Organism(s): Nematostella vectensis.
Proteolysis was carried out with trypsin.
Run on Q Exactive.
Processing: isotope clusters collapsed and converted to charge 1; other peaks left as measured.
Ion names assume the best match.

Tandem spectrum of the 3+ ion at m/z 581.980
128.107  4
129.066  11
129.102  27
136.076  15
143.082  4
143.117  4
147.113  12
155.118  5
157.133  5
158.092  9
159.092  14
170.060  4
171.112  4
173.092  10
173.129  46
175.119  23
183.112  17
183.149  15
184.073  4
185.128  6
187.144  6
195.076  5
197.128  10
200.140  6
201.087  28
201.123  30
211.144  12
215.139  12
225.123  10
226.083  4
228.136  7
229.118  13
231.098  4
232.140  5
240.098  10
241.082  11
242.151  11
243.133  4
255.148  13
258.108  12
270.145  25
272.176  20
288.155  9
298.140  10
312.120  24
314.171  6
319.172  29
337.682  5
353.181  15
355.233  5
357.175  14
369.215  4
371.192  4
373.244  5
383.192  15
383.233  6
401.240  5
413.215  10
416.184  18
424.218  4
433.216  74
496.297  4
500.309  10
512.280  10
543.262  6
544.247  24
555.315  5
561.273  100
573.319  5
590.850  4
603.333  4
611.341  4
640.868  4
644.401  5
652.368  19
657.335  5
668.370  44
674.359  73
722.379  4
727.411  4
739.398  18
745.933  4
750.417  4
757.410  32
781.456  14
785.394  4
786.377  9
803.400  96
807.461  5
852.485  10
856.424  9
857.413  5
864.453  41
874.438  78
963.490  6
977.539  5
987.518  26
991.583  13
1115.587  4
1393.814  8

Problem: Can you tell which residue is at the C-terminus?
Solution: Arginine, i.e. R.

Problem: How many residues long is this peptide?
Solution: Residue count: 16.

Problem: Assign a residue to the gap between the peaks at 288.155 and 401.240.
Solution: The peaks are 113.085 apart, matching leucine or isoleucine (L/I) with residue mass 113.084.

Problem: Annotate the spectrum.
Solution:
mz,ion
157.133,internal LA-CO
158.092,y1-NH3
173.092,internal AE-CO
173.129,a2
175.119,y1
183.112,b2-H2O
185.128,internal LA
201.087,internal AE
201.123,b2
215.139,internal EL-CO
225.123,internal EL-H2O
229.118,internal VE
232.140,y2
240.098,internal EQ-H2O
242.151,internal QL
243.133,internal EL
258.108,internal EQ
270.145,b3-H2O
288.155,b3
314.171,internal LAE
319.172,y3
337.682,y6 2+
353.181,internal EQL-H2O
357.175,internal VEQ
371.192,internal EQL
373.244,a4
383.233,b4-H2O
401.240,b4
433.216,y4
500.309,b5
543.262,y5-H2O
544.247,y5-NH3
561.273,y5
611.341,b6-H2O
657.335,y6-NH3
674.359,y6
739.398,b7-H2O
757.410,b7
785.394,y7-H2O
786.377,y7-NH3
803.400,y7
852.485,b8-H2O
856.424,y8-H2O
857.413,y8-NH3
874.438,y8
987.518,y9
1115.587,y10

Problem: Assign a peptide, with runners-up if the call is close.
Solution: LSSIVEQLAELQNSGR
How sure: confident, 99%

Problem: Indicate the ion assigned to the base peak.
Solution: m/z 561.273 represents y5, namely the last 5 residues (QNSGR), charge 1+.

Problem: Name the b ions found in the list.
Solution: b2, b3, b4, b5 and b7.